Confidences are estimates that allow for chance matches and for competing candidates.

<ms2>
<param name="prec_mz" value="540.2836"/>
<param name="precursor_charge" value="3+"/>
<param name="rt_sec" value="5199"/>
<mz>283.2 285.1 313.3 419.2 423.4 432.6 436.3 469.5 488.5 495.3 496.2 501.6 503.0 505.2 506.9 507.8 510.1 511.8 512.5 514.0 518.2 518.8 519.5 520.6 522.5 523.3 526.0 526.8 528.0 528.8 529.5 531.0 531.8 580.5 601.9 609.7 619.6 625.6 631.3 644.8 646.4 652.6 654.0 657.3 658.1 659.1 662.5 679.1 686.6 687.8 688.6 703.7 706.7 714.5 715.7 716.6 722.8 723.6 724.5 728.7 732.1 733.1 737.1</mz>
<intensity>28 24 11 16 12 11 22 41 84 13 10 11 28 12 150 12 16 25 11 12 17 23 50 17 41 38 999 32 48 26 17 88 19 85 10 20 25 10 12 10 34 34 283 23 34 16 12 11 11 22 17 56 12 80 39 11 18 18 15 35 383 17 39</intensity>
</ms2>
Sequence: [Carbamyl]-IGVFHNERSIFEK [85%]
Mass error: +1.6 ppm | Share of listed intensity explained: 26% | Backbone bonds with an ion: 4 of 12 | Protein match: Probable butyrate kinase (buk, P54532) | Protein positions: 22-34 | Measured neutral mass: 1617.829 Da | Residues whose order the peaks leave open: G2-V3, N6-K13
Peak assignments:
511.8: y_8²⁺
580.5: y_9²⁺
654.0: y_10²⁺
732.1: y_12²⁺
488.5: y_12³⁺
285.1: a_3

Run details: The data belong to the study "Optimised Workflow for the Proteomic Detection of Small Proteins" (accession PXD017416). This sample is of Bacillus subtilis subsp. subtilis str. 168 origin. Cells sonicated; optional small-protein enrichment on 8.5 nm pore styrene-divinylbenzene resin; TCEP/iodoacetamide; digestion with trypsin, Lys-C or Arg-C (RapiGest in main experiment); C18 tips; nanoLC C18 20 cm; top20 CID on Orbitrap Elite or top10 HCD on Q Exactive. Recorded for this sample: strain: 168 trp+; material: cells; extract: Lys-C digest; method: LTQ Orbitrap Elite, CID. Proteins were subjected to digestion with trypsin. MS/MS fragmentation: CID. Expect fragment mass errors of up to 0.5 m/z.